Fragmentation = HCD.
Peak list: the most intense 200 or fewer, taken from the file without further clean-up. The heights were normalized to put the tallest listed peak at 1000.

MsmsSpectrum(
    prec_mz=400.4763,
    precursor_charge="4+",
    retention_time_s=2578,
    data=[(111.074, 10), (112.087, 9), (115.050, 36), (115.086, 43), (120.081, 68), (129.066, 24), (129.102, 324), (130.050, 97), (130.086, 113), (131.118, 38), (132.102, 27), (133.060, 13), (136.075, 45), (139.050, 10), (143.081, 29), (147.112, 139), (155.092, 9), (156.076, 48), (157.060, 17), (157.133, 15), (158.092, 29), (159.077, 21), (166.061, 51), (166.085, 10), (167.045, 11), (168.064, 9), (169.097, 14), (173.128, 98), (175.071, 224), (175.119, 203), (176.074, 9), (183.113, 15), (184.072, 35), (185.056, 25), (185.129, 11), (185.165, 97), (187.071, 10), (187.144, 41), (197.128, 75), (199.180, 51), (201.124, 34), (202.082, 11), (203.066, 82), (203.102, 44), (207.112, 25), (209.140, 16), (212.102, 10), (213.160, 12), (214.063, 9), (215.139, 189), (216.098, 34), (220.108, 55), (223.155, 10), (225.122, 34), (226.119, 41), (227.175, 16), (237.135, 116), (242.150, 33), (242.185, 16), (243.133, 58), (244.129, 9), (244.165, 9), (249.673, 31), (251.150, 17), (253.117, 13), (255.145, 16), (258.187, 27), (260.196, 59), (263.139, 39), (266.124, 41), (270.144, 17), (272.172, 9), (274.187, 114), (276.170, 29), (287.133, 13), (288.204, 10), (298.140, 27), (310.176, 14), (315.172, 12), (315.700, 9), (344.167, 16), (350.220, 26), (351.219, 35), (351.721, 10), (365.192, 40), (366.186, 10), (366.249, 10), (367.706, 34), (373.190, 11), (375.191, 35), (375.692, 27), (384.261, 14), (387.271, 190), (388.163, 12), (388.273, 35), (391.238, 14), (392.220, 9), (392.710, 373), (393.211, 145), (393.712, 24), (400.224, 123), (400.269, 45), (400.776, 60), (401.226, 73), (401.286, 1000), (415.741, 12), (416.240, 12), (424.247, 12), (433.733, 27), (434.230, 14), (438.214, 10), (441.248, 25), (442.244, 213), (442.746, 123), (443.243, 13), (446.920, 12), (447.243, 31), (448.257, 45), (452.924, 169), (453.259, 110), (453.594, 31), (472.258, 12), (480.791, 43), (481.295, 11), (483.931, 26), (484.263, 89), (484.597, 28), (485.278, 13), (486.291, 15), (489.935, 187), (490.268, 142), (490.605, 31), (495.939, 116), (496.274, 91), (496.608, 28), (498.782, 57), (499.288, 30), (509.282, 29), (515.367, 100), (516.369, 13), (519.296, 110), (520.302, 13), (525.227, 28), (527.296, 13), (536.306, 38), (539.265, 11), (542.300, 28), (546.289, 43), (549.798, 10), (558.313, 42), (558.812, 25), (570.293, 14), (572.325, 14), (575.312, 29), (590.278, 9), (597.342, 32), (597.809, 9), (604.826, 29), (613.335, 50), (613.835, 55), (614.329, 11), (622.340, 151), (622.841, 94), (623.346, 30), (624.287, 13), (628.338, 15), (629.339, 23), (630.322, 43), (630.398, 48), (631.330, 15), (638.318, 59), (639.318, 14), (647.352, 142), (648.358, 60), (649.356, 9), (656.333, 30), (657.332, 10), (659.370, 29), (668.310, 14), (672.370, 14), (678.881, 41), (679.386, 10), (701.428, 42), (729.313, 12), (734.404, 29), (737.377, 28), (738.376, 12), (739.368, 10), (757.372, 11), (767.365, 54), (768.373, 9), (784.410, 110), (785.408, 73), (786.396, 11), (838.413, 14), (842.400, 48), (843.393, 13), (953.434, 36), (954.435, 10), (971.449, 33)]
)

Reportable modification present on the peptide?
None.

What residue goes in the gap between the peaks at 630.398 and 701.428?
The gap amounts to 71.030; the matching residue is alanine (A) at residue mass 71.037.

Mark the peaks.
y1 +R (175.12) | y2 +V (274.19) | y3 +L (387.27) | y4 +K (515.37) | y4++ (258.19) | y5 +D (630.40) | y5++ (315.70) | y6 +A (701.43) | y6++ (351.22) | y7++ +E (415.74) | y9++ +RE (558.31) | y10++ +Q (622.34) | y11++ +L (678.88) | y11+++ (452.92) | y12+++ +E (495.94) | b2 +IE (243.13) | y1-NH3 (158.09) | y4-NH3++ (249.67) | y9-NH3++ (549.80) | y10-H2O++ (613.34) | y12-H2O++ (734.40) | b2-H2O (225.12) | b10-H2O++ (597.81) | a2 (215.14) | ELQR internal (527.30) | immonium R-NH3 (112.09) | y6++ M+1 (351.72) | y3 M+1 (388.27) | y7++ M+1 (416.24) | y11+++ M+1 (453.26) | y11+++ M+2 (453.59) | y12+++ M+1 (496.27) | y12+++ M+2 (496.61) | y4 M+1 (516.37) | y9++ M+1 (558.81) | y10-H2O++ M+1 (613.84) | y10++ M+1 (622.84) | y10++ M+2 (623.35) | y11++ M+1 (679.39)

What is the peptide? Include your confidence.
IELQREEADKLVR (near certain, 99%)